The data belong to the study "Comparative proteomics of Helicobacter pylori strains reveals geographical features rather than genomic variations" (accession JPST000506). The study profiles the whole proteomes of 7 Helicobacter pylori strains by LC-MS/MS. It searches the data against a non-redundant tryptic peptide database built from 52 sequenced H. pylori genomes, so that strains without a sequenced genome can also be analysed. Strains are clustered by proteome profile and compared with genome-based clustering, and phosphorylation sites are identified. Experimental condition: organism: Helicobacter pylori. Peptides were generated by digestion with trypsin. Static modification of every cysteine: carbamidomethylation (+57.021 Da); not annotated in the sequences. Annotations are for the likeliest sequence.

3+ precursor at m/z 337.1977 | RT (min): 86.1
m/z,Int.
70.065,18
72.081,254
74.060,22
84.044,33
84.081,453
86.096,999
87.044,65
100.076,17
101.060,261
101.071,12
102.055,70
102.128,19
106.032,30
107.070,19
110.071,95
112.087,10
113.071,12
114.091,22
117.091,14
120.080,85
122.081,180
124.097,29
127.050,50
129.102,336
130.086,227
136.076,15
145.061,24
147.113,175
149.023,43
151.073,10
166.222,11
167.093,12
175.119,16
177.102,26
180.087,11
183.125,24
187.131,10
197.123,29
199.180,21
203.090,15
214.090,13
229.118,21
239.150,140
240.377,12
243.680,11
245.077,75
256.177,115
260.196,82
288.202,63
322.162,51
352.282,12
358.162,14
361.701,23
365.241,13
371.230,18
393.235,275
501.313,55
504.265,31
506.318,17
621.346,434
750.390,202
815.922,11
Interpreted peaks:
147.113 y1 +K
74.060 y1^2
260.196 y2 +I
504.265 y4 +DE
256.177 b2 +VR
393.235 b3 +H
197.123 b3^2
506.318 b4 +I
621.346 b5 +D
750.390 b6 +E
129.102 y1-H2O
130.086 y1-NH3
371.230 y3-H2O
239.150 b2-NH3
120.080 b2-NH3^2
365.241 a3
229.118 int(ID)
245.077 int(DE)
358.162 int(IDE)
72.081 V immonium
84.044 E-H2O immonium
84.081 K-NH3 immonium
86.096 L/I immonium
102.055 E immonium
110.071 H immonium
112.087 R-NH3 immonium
Possible identities:
1. VRHIDEIK 99%
Modified residues: none
Matched intensity: 77%
Cleavages seen: 6 of 7
Protein: GTPase Der (der, A0A438ZME6)
Position in protein: 353-360
Stretches of unproven order: V1-R2